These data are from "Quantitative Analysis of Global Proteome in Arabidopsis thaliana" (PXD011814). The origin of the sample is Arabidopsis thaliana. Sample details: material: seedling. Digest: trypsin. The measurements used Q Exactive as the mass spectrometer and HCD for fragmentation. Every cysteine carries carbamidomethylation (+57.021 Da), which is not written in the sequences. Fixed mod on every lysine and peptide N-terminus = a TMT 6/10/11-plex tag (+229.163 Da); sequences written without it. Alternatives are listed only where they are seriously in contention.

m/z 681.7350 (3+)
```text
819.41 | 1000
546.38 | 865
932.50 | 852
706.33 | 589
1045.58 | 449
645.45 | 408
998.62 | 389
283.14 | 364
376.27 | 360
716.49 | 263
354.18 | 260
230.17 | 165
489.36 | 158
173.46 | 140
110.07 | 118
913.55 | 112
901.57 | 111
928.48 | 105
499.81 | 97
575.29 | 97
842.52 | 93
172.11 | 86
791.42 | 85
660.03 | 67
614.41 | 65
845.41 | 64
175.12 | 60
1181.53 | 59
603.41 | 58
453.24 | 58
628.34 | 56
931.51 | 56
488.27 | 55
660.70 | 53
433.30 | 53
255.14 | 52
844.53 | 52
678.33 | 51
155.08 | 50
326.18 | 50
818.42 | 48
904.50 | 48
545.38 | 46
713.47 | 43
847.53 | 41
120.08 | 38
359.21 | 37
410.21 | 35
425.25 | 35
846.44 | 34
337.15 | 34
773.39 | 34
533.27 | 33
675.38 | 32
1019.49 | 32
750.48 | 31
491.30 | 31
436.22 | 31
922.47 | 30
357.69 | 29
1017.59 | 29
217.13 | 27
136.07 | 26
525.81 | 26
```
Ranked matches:
- EESMIILPGQAVGLK | 99%
Modified residues: only the fixed ones
Chemical formula: C86[13C]8H161N19[15N]2O26S
Theoretical neutral mass: 2042.1851 Da
Mass error: -1.0 ppm
Share of listed intensity explained: 76%
Bonds covered: 12 of 14
Order taken from the database: E2-S3, G9-Q10
Annotated peaks: 155.08: int(PG) | 230.17: tag ion | 283.14: int(PGQ) | 354.18: int(PGQA) | 359.21: b1 | 376.27: y1 | 453.24: int(PGQAV) | 489.36: y2 | 491.30: y8-NH3++ | 499.81: y8++ | 546.38: y3 | 575.29: b3 | 645.45: y4 | 678.33: a4 | 706.33: b4 | 716.49: y5 | 791.42: a5 | 819.41: b5 | 901.57: y7 | 904.50: a6 | 932.50: b6 | 998.62: y8 | 1017.59: a7 | 1045.58: b7